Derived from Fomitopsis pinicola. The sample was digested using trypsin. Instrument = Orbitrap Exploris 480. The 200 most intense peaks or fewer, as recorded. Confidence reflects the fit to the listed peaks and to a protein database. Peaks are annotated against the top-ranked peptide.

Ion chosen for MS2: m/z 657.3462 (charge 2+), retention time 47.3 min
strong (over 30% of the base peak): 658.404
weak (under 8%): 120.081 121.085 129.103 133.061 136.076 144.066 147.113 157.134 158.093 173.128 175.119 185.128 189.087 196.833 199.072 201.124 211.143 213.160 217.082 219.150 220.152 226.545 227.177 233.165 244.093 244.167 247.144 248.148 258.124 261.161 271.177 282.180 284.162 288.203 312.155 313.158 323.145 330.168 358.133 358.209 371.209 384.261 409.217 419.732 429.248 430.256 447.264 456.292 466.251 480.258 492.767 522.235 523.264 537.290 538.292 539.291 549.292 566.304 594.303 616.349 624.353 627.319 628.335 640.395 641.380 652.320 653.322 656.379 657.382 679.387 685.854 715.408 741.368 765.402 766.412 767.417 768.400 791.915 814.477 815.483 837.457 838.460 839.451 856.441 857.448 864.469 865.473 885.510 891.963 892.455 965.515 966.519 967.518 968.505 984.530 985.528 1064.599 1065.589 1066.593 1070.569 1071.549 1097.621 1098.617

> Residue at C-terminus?
Lysine (K).

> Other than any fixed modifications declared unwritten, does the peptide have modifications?
No, none.

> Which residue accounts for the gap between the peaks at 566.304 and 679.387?
Gap 113.083: leucine or isoleucine (L/I), residue mass 113.084.

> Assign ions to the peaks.
766.412 -> y_7, 837.457 -> y_8, 984.530 -> y_9, 312.155 -> b_3-H2O, 120.081 -> F immonium, 217.082 -> b_2, 966.519 -> y_9-H2O, 429.248 -> y_4, 566.304 -> y_5, 838.460 -> y_8 iso1, 985.528 -> y_9 iso1, 189.087 -> a_2, 767.417 -> y_7 iso1, 967.518 -> y_9-H2O iso1, 199.072 -> b_2-H2O, 244.167 -> y_2, 330.168 -> b_3, 358.209 -> y_3, 679.387 -> y_6, 129.103 -> y_1-H2O, 323.145 -> internal HAN, 313.158 -> b_3-H2O iso1, 492.767 -> y_9++, 1097.621 -> y_10, 121.085 -> F immonium iso1, 409.217 -> internal ASLH, 1098.617 -> y_10 iso1, 147.113 -> y_1

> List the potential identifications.
DTLFASLHANPK (near certain)

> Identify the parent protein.
glucan endo-1,3-beta-D-glucosidase (DAEQUDRAFT_673805, A0A165NN65, Daedalea quercina), residues 99 to 110 (not unique: other genes encoding it, 1).

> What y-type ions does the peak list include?
y1, y2, y3, y4, y5, y6, y7, y8, y9 and y10.

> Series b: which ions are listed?
b2 and b3.

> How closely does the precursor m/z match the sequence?
m/z (calc) = 657.3461; error = +0.2 ppm.